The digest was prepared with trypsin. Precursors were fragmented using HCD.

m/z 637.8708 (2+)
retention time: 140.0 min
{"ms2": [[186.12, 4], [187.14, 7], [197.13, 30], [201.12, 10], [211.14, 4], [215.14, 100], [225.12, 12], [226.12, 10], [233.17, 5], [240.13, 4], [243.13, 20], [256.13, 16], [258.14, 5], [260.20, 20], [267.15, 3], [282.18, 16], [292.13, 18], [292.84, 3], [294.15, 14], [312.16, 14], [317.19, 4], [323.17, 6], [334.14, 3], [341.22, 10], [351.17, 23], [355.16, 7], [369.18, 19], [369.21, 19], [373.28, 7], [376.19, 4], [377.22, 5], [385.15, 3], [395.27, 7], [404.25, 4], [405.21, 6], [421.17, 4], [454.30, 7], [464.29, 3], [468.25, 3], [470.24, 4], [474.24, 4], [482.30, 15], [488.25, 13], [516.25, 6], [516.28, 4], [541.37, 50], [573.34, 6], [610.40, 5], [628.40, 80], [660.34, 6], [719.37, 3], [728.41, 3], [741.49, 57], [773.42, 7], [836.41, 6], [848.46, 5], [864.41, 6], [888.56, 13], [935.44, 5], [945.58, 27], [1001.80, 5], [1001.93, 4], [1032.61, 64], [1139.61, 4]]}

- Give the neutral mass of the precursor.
  By the relation M = (m/z − 1.00728) × 2, M is 1273.727 Da.

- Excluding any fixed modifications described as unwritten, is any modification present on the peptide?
  No, nothing to report.

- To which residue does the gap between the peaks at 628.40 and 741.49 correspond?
  The match is leucine or isoleucine (L/I): gap 113.09, residue mass 113.08.

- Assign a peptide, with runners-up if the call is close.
  ELSGFISPAIIK
ID confidence: 99%
Lower-ranked matches: none

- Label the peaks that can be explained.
  int. LS 201.12
a2 215.14
b2-H2O 225.12
int. LSG-H2O 240.13
b2 243.13
int. SPA 256.13
int. LSG 258.14
y2 260.20
int. PAI 282.18
int. SGF 292.13
b3-H2O 312.16
b4-H2O 369.18
int. ISPA 369.21
y3 373.28
int. PAII 395.27
int. LSGF 405.21
y9-H2O 2+ 464.29
b5-H2O 516.25
y5 541.37
y6-H2O 610.40
y6 628.40
y7 741.49
y8 888.56
y9 945.58
y10 1032.61

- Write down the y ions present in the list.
  y2, y3, y5, y6, y7, y8, y9 and y10.

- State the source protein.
  precorrin-2 dehydrogenase (CT2239, Q8KAC4), residues 108 to 119.

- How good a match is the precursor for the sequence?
  The error is -0.9 ppm, given a calculated m/z of 637.8714.